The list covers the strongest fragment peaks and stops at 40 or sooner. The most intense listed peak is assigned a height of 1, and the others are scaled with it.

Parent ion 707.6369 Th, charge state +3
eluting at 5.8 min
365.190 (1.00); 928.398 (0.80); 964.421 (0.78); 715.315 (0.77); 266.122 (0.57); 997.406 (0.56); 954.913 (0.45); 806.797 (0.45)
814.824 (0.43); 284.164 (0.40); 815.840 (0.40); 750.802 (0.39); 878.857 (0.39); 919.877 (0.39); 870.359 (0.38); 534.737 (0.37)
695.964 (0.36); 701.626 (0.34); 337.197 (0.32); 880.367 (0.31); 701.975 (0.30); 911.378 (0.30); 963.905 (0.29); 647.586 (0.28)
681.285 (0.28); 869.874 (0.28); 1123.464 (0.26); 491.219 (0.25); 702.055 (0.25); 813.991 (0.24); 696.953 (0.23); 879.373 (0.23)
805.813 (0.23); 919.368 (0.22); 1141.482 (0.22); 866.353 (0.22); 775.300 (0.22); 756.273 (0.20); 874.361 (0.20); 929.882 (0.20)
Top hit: GHAVQETDDTSHQEAAC(cam)HK, probability 0.90
Chemical formula: C84H129N29O34S
Mass error: -4.2 ppm
Share of listed intensity explained: 55%
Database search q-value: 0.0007
Neutral mass: 2119.889 Da
Peptide ends: one end was not made by the enzyme
Peak annotations: 266.122 [b(3)]; 284.164 [y(2)]; 337.197 [a(4)]; 365.190 [b(4)]; 701.626 [p-H2O³⁺]; 701.975 [p-NH3³⁺]; 715.315 [y(6)]; 805.813 [y(14)-H2O²⁺]; 814.824 [y(14)²⁺]; 869.874 [y(15)-H2O²⁺]; 870.359 [y(15)-NH3²⁺]; 878.857 [y(15)²⁺]; 919.368 [b(17)²⁺]; 919.877 [y(16)-NH3²⁺]; 928.398 [y(16)²⁺]; 954.913 [y(17)-H2O²⁺]; 963.905 [y(17)²⁺]; 1123.464 [b(11)-H2O]; 1141.482 [b(11)]

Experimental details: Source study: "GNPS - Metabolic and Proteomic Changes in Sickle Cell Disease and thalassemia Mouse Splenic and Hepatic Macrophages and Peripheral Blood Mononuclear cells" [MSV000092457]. The sample analysed here came from Mus musculus. Recorded for this sample: material: spleen macrophages; health: beta-thalassemia; genotype: Hbbth3/+ (heterozygous beta1/beta2 globin deletion). The digest was prepared with trypsin. The peptides were measured on timsTOF Pro 2.